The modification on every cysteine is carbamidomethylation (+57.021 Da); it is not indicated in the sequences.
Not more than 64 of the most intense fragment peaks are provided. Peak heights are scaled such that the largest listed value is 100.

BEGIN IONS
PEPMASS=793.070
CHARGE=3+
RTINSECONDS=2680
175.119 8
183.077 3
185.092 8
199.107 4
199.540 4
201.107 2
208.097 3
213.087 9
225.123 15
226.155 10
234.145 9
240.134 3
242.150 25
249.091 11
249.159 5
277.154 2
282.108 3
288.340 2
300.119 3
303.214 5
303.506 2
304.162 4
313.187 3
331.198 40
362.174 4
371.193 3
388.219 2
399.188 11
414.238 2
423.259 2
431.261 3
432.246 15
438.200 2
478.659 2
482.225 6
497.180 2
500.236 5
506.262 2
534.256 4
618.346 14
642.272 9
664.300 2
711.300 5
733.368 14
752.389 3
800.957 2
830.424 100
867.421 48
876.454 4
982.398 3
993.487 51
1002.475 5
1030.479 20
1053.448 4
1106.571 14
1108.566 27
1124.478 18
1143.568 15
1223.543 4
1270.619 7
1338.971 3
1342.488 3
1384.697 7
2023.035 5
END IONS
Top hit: LQPKPTVNDDYLYPDSVTPSK
Certainty: 99%
Modifications: none
Elemental formula: C107H165N25O36
Theoretical neutral mass: 2376.1849 Da
Explained intensity: 63%
Bond coverage: 10 of 20
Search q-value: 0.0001
Source protein: Putative rhoptry associated membrane antigen (A0A3Q0KHA7)
Neutral mass: 2376.188 Da
Fragment annotation: 234.145 (y2 +SK); 331.198 (y3 +P); 432.246 (y4 +T); 618.346 (y6 +SV); 733.368 (y7 +D); 830.424 (y8 +P); 993.487 (y9 +Y); 1106.571 (y10 +L); 242.150 (b2 +LQ); 1108.566 (b10); 313.187 (y3-H2O); 414.238 (y4-H2O); 225.123 (b2-NH3); 185.092 (internal PS); 199.107 (internal PT); 213.087 (internal PD); 226.155 (internal PK); 249.159 (internal YL-CO); 277.154 (internal YL); 282.108 (internal PDS-H2O); 300.119 (internal PDS); 399.188 (internal PDSV); 500.236 (internal PDSVT); 642.272 (internal PTVNDD)

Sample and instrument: Organism: Schistosoma mansoni. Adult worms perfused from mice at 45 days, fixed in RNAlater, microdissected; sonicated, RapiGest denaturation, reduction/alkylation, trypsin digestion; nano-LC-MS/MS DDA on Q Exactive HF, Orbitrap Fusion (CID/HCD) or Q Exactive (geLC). The sample: material: esophageal fragment; time: adult, 45 days after mouse infection. Proteins were cut into peptides with trypsin.